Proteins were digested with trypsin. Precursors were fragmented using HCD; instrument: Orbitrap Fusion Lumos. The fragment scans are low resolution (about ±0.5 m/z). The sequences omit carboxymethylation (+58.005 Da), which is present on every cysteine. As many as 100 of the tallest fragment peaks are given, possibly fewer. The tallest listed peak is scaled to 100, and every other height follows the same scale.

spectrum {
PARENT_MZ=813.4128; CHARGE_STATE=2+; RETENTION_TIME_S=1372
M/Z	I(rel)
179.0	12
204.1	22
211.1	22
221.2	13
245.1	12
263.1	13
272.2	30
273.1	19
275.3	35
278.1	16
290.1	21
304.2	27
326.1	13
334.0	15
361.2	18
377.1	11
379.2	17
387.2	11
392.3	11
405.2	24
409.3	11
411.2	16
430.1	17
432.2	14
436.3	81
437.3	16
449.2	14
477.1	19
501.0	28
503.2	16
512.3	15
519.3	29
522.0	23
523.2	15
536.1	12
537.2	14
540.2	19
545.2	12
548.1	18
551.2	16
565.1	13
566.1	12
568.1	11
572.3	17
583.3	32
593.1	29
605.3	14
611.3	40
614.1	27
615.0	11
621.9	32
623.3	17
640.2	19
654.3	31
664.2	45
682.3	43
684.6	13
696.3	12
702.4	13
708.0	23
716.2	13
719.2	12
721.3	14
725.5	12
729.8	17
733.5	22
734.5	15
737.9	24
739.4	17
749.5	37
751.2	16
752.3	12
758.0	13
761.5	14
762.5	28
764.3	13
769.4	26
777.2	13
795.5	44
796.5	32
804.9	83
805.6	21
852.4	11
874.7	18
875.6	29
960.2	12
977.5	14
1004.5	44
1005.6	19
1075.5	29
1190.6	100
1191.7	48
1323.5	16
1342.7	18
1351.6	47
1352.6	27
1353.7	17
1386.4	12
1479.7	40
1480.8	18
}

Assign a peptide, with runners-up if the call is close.
RYESLLLEADCKK
Estimated confidence: 99%

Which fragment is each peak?
y2: 275.3
y3: 436.3
y4: 551.2
y6: 751.2
y8: 977.5
y11^2: 654.3
b3: 449.2
b4: 536.1
b6: 762.5
b7: 875.6
b8: 1004.5
b9: 1075.5
b10: 1190.6
b11: 1351.6
b12: 1479.7
y5-17: 605.3
b3-17: 432.2
b4-17: 519.3
prec-18^2: 804.9
y3 iso1: 437.3
b8 iso1: 1005.6
b10 iso1: 1191.7
b11 iso1: 1352.6
b12 iso1: 1480.8